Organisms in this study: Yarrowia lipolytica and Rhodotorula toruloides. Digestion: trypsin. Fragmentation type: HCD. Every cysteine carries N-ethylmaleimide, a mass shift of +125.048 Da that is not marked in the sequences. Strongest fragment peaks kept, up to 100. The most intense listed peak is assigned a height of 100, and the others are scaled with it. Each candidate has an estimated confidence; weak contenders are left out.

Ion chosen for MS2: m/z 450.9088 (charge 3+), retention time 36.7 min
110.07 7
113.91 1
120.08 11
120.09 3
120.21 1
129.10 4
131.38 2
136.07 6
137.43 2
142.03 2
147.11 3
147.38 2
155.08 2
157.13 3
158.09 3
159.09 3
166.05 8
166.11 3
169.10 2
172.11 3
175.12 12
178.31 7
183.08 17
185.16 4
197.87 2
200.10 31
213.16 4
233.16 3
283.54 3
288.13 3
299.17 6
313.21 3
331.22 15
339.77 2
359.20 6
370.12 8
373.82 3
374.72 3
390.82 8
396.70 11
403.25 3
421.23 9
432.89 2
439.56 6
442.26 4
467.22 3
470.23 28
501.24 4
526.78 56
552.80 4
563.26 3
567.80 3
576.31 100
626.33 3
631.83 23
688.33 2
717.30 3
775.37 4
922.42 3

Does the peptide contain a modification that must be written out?
No modifications to list.

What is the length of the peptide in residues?
12 residues long.

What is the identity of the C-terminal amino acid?
Arginine [R].

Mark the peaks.
576.31 → y10²⁺
526.78 → y9²⁺
200.10 → b2
470.23 → y8²⁺
631.83 → y11-NH3²⁺
183.08 → b2-NH3
331.22 → y2
175.12 → y1
120.08 → Imm-F
396.70 → y7²⁺
299.17 → b3
775.37 → y7-NH3
213.16 → internal VL
185.16 → internal VL-CO
922.42 → y8-NH3
567.80 → y10-NH3²⁺
313.21 → y2-H2O
172.11 → a2
166.11 → y2²⁺
158.09 → y1-NH3
688.33 → y6-NH3

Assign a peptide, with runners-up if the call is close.
AQVLFSATSDRR 0.99

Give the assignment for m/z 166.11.
That's y2²⁺ at m/z 166.11, in other words the last 2 residues (RR), charge 2+.

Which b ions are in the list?
b2 and b3.

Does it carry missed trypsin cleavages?
1: after R11.